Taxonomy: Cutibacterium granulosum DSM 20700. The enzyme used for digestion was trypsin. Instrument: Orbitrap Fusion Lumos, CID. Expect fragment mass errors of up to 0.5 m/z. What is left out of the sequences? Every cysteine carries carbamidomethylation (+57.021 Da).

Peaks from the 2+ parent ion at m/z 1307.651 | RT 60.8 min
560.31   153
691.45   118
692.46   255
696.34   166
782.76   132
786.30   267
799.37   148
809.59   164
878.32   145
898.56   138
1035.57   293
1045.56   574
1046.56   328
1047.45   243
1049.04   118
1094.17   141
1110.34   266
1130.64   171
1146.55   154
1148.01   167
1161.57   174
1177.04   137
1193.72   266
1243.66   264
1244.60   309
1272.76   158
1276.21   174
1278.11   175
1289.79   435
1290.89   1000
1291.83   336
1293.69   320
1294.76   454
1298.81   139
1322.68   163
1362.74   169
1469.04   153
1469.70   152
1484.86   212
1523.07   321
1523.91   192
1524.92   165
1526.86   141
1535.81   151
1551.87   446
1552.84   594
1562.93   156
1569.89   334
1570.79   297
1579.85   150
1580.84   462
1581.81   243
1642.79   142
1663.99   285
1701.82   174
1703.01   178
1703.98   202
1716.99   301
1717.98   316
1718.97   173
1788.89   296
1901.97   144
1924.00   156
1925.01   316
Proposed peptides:
1. VEAEVADLAHGTQFTPASVMGGADIK, highly likely, 90%
Molecular formula: C113H180N30O39S | Theoretical neutral mass: 2613.2745 Da | Explained intensity: 40% | Measured neutral mass: 2613.287 Da | Residues whose order the peaks leave open: V1-A9, P16-V19, G21-K26
Interpreted peaks: 560.31 y6; 691.45 y7; 696.34 b7-H2O; 809.59 b8-H2O; 898.56 b9; 1035.57 b10; 1045.56 y11; 1046.56 y11 iso1; 1146.55 y12; 1193.72 b12; 1293.69 y13; 1298.81 prec-H2O²⁺; 1469.04 b14; 1523.07 y15; 1523.91 y15 iso1; 1551.87 b15-H2O; 1552.84 b15-NH3; 1562.93 y16-NH3; 1569.89 b15; 1570.79 b15 iso1; 1579.85 y16; 1716.99 y17; 1717.98 y17 iso1; 1924.00 b19